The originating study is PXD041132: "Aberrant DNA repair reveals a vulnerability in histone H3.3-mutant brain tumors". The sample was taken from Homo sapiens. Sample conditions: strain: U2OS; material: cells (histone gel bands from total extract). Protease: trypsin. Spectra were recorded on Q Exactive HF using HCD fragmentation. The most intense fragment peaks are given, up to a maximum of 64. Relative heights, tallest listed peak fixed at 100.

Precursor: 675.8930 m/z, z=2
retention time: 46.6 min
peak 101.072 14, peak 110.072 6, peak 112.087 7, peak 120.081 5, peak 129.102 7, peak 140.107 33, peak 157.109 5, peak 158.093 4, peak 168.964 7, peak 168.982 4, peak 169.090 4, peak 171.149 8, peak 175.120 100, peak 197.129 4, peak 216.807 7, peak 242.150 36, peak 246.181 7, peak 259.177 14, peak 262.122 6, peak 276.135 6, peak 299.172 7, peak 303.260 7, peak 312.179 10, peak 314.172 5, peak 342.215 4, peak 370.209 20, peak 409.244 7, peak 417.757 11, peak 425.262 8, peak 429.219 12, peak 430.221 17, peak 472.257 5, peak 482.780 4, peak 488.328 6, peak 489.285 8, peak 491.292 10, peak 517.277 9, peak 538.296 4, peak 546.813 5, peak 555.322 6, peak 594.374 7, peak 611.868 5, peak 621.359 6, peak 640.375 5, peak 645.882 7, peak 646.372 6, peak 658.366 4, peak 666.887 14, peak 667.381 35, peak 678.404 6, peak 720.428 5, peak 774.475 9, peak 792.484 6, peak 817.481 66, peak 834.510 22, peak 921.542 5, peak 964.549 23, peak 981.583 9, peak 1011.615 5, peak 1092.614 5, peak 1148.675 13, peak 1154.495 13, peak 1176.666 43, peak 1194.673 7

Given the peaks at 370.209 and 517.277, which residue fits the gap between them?
Between the peaks lies a gap of 147.068, matching phenylalanine (F), for which the residue mass is 147.068.

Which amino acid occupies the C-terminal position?
Residue: arginine (R).

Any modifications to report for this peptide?
Nope.

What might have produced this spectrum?
AGLQFPVGRIHR, confident, 99%

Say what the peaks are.
a2 101.072
imm. H 110.072
imm. R-NH3 112.087
imm. F 120.081
y1-H2O 157.109
y1-NH3 158.093
y1 175.120
internal PV 197.129
b3 242.150
internal QF 276.135
internal GLQ 299.172
y2 312.179
a4 342.215
b4 370.209
y7-NH3++ 409.244
y7++ 417.757
y3 425.262
internal QFPV 472.257
y8-NH3++ 482.780
a5 489.285
y8++ 491.292
b5 517.277
y9-NH3++ 546.813
y9++ 555.322
y10++ 611.868
y5-NH3 621.359
y11++ 640.375
precursor-H2O++ 666.887
precursor-NH3++ 667.381
y6-NH3 720.428
y7-NH3 817.481
y7 834.510
y8-NH3 964.549
y8 981.583
y9-NH3 1092.614
a11 1148.675
b11 1176.666

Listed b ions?
b3, b4, b5 and b11.

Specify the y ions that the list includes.
y1, y2, y3, y7, y8, y9, y10 and y11.